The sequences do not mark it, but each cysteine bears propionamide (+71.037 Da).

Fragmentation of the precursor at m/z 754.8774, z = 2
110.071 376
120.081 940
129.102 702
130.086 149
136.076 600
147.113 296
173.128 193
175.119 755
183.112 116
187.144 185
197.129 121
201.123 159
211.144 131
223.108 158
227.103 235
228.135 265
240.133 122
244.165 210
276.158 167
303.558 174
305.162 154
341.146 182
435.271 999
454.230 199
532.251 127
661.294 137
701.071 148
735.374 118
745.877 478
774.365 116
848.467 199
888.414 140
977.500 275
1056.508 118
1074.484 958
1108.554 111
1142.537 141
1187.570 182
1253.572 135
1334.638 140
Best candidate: [Formyl]-ARFEELNADLFR
ID confidence: possible, 45%
Marked peaks:
435.271,y3
1074.484,b9
120.081,F immonium
175.119,y1
745.877,precursor-H2O 2+
977.500,y8
228.135,internal-LN
848.467,y7
1187.570,b10
305.162,y2-NH3
1334.638,b11
888.414,b7
661.294,b5
532.251,b4
735.374,y6

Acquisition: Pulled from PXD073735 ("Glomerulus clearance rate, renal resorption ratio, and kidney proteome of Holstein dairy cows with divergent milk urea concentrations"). In terms of species, the sample is from Bos taurus. Sample conditions: strain: German Holstein; material: kidney cortex and medulla; medium: total mixed ration, 15% crude protein. Protein cleavage by trypsin. The mass spectrometer used for acquisition was Q Exactive HF.